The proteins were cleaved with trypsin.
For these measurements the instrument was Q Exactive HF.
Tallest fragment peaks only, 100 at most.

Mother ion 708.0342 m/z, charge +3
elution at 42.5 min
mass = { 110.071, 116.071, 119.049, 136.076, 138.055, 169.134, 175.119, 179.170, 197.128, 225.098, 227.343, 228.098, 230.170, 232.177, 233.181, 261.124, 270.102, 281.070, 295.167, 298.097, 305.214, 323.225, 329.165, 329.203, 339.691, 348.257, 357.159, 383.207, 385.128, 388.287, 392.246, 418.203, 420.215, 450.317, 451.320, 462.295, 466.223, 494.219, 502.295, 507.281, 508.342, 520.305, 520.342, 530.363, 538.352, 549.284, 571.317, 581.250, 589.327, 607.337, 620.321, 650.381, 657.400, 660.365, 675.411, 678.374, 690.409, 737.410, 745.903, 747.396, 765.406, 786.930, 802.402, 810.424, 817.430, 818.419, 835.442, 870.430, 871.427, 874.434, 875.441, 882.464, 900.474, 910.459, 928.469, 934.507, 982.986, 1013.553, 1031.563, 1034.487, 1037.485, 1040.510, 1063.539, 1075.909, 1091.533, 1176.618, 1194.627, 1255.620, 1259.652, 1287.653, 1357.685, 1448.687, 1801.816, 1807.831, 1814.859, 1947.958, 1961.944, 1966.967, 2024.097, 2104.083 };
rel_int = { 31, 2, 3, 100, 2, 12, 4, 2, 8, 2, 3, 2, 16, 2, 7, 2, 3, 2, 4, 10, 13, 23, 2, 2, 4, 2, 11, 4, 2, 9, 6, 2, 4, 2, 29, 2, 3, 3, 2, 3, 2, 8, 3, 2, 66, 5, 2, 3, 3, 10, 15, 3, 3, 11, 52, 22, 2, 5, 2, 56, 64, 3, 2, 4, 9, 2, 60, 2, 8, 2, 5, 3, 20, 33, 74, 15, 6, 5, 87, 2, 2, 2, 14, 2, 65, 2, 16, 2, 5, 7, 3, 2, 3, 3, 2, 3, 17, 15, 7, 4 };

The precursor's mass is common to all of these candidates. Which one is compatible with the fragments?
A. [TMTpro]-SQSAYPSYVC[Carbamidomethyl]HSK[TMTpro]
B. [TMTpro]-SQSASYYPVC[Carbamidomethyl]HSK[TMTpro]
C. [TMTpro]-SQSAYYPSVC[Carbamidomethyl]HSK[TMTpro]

Answer: B
Matching the b and y ions to the spectrum gives 11 for A, 16 for B and 10 for C.

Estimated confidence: confident, 99%
Interpreted peaks: imm Y = 136.076; y6 = 1031.563; b6 = 928.469; y2 = 538.352; b7 = 1091.533; b5 = 765.406; y4 = 835.442; b5-H2O = 747.396; y3 = 675.411; b6-H2O = 910.459; imm H = 110.071; y1 = 451.320; b4 = 678.374; a6 = 900.474; y7 = 1194.627; y5 = 934.507; a7 = 1063.539; tag ion = 305.214; int. PV-CO = 169.134; b4-H2O = 660.365; int. PVC[Carbamidomethyl] = 357.159; b3 = 607.337; int. C[Carbamidomethyl]H = 298.097; y4-H2O = 817.430; b2 = 520.305; int. PV = 197.128; b9 = 1287.653; b1 = 392.246; a5 = 737.410; y6-H2O = 1013.553; a9 = 1259.652; y8 = 1357.685; b3-H2O = 589.327; int. C[Carbamidomethyl]H-CO = 270.102; y2-H2O = 520.342; y3-H2O = 657.400; int. PVC[Carbamidomethyl]HS = 581.250; int. PVC[Carbamidomethyl]H = 494.219; y6-H2O++ = 507.281; a4 = 650.381; y3-H2O++ = 329.203; b2-H2O = 502.295; int. YP = 261.124; int. C[Carbamidomethyl]HS = 385.128; int. HS = 225.098; y4-NH3 = 818.419; y7-H2O = 1176.618